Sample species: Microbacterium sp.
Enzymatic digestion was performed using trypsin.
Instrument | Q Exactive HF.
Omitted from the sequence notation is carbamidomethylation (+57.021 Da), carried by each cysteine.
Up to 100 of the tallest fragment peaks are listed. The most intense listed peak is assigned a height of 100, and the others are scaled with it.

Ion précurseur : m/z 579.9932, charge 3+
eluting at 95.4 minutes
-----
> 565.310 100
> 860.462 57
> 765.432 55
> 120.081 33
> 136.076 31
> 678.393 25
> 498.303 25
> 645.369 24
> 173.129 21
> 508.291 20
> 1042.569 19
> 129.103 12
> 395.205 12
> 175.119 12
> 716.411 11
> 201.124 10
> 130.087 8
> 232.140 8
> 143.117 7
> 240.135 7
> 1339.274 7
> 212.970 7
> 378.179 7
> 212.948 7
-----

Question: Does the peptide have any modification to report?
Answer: No, none.

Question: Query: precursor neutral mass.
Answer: The expression (m/z − 1.00728) × 3 evaluates to 1736.958 Da.

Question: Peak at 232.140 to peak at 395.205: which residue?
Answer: Delta = 163.065; match: tyrosine (Y) (residue mass 163.063).

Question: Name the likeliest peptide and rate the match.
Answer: {"RLIDFASGLSLGLYGR": "very strong"}

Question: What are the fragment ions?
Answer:
ion	m/z
imm F	120.081
imm Y	136.076
internal-LS-CO	173.129
y1	175.119
internal-LS	201.124
y2	232.140
y3-NH3	378.179
y3	395.205
b4	498.303
y4	508.291
y5	565.310
b5	645.369
y6	678.393
b6	716.411
y7	765.432
b8	860.462
b10-H2O	1042.569

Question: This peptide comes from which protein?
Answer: Cell division protein SepF (sepF, A0A147F7P5, Microbacterium testaceum), residues 105 to 120; it is shared, with other genes numbering 2.

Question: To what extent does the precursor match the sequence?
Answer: That is an error of +0.2 ppm, since the calculated m/z is 579.9931.